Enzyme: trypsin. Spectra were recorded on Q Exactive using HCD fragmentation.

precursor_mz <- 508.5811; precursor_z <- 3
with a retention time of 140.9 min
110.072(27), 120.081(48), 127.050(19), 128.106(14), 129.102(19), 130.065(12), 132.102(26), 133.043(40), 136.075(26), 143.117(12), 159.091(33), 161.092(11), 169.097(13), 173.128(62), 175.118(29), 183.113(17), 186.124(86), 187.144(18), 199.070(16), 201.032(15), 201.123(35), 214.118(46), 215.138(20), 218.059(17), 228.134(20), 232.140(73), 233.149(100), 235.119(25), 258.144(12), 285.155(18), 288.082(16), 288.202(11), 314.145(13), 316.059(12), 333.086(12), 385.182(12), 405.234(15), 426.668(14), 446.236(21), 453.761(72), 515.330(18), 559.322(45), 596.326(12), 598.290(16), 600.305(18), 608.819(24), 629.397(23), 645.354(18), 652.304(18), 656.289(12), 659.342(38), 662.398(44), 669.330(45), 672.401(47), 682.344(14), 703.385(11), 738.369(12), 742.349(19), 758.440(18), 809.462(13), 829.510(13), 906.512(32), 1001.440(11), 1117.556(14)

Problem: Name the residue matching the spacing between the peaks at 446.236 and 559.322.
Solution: The spacing of 113.086 matches leucine or isoleucine (L/I), whose residue mass is 113.084.

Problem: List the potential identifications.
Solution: C[+57.0215]GDDGLPHLIVDGR, probability 99%

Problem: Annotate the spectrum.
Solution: 110.072: H immonium; 133.043: a1; 175.118: y1; 218.059: b2; 232.140: y2; 288.082: internal-GDD; 333.086: b3; 405.234: y7++; 426.668: b8++; 446.236: y4; 453.761: y8++; 559.322: y5; 596.326: y11++; 672.401: y6; 682.344: y13++; 809.462: y7; 906.512: y8

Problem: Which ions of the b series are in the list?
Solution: b2, b3 and b8.